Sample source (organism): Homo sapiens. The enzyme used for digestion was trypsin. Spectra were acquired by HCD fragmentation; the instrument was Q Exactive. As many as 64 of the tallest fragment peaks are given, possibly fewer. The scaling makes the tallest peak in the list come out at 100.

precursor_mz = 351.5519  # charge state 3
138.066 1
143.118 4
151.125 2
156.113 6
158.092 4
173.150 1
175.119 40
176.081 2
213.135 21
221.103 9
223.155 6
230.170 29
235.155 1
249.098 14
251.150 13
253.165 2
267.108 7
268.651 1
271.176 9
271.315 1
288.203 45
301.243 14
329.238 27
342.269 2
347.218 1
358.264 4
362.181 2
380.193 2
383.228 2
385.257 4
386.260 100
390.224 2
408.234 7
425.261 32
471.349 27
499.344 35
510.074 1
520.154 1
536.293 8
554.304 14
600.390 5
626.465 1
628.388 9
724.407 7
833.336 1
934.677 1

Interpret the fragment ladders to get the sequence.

The precursor at m/z 351.5519 with charge 3+ has a neutral mass of 1051.634 Da.

y series, C-terminal end first, starting from the mass of water plus a proton (19.018):
y1 175.119: +156.101 = R
y2 288.203: +113.084 = L/I
y3 425.261: +137.058 = H
y4 554.304: +129.043 = E
y6 724.407: +170.103 = a gap that could be A + V, or G + L/I
From the end of the y ladder to the whole peptide (MH+): 328.23 = V with the terminal +229.16

The b series is read from the N-terminus and starts from a proton (1.007):
b1 329.238: +328.231 = V with the terminal +229.16
b2 386.260: +57.022 = G
b3 499.344: +113.084 = L/I
b4 628.388: +129.044 = E
Subtract the last b ion from the whole peptide (MH+, less water): 406.24 = a gap, not read here

Spectrum assigned to [TMT6plex]-VGLEHLR (calc. 1051.634 Da). Note that the steps do not separate L from I.

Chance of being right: 0.99
Interpreted peaks: y1-NH3 = 158.092; y1 = 175.119; y3++ = 213.135; int. HL-CO = 223.155; tag ion = 230.170; int. EH-H2O = 249.098; int. HL = 251.150; int. EH = 267.108; y4-H2O++ = 268.651; y2-NH3 = 271.176; y2 = 288.203; a1 = 301.243; b1 = 329.238; a2 = 358.264; int. LEH-H2O = 362.181; int. LEH = 380.193; b5++ = 383.228; b2 = 386.260; y3-NH3 = 408.234; y3 = 425.261; a3 = 471.349; b3 = 499.344; y4-H2O = 536.293; y4 = 554.304; a4 = 600.390; b4 = 628.388; y6 = 724.407